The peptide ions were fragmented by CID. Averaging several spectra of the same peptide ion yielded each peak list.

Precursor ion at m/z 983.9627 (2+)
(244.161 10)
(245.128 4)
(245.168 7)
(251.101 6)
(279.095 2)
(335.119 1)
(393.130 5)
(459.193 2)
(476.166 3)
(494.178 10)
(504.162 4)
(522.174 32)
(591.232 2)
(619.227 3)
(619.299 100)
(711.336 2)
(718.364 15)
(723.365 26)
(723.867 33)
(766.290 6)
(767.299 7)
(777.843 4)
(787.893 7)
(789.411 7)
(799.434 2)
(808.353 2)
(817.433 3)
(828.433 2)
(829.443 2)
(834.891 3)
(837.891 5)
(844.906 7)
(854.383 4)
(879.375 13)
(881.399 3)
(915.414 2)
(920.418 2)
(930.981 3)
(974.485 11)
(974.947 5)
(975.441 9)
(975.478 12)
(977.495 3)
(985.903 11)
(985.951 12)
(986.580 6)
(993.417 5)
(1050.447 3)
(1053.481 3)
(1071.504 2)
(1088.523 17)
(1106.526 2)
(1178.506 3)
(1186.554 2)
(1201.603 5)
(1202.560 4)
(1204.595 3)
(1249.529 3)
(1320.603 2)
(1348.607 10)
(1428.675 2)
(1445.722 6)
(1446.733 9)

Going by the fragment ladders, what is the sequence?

The precursor at m/z 983.9627, charge 2+, has a neutral mass of 1965.911 Da.

y-ion ladder, read starting at the C-terminus, from H2O plus a proton (19.018):
y2 244.161: +225.143 = a gap, perhaps K + P
y? 619.299: +375.138 = an unassigned stretch
y? 718.364: +99.065 = V
y? 789.411: +71.047 = A
y? 974.485: +185.074 = a gap, perhaps A + N, or G + Q
y? 1088.523: +114.038 = N
y? 1201.603: +113.080 = L/I
y? 1445.722: +244.119 = a gap, perhaps F + P, or L/I + M
MH+ minus the last y ion: 521.20 = an unassigned stretch

Starting from a proton (1.007), the b series reads from the N-terminus:
b2 279.095: +278.088 = a gap, perhaps D + Y, or M + M(+15.99)
b? 393.130: +114.035 = maybe N, or G + G
b? 522.174: +129.044 = E
b? 619.227: +97.053 = P
b? 766.290: +147.063 = F
b? 879.375: +113.085 = L/I
b? 993.417: +114.042 = N
b? 1050.447: +57.030 = G
b? 1178.506: +128.059 = Q
b? 1249.529: +71.023 = A
b? 1348.607: +99.078 = V

Combined: [278.088 Da][114.035 Da]EPFLNGQAV[375.138 Da][225.143 Da]. These steps give only the mass of each gap. L = Leu or Ile.

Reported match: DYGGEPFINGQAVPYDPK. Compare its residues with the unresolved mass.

278.088 = DY (calculated 278.090)
114.035 = GG (calculated 114.043)
375.138 = PYD (calculated 375.143)
225.143 = PK (calculated 225.148)
Calculated mass 1965.911 Da; observed 1965.911 Da.

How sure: confident, 99%
Peak labels: 244.161 (y2), 245.128 (internal PF), 251.101 (a2), 279.095 (b2), 393.130 (b4), 494.178 (a5), 504.162 (b5-H2O), 522.174 (b5), 591.232 (a6), 619.227 (b6), 619.299 (y5), 718.364 (y6), 723.365 (y13²⁺), 723.867 (y13²⁺+i), 766.290 (b7), 787.893 (y14²⁺), 789.411 (y7), 844.906 (y16²⁺), 879.375 (b8), 974.485 (y9), 974.947 (precursor-H2O²⁺), 975.441 (precursor-NH3²⁺), 975.478 (y9+i), 993.417 (b9), 1050.447 (b10), 1071.504 (y10-NH3), 1088.523 (y10), 1178.506 (b11), 1201.603 (y11), 1249.529 (b12), 1320.603 (a13), 1348.607 (b13), 1445.722 (y13), 1446.733 (y13+i)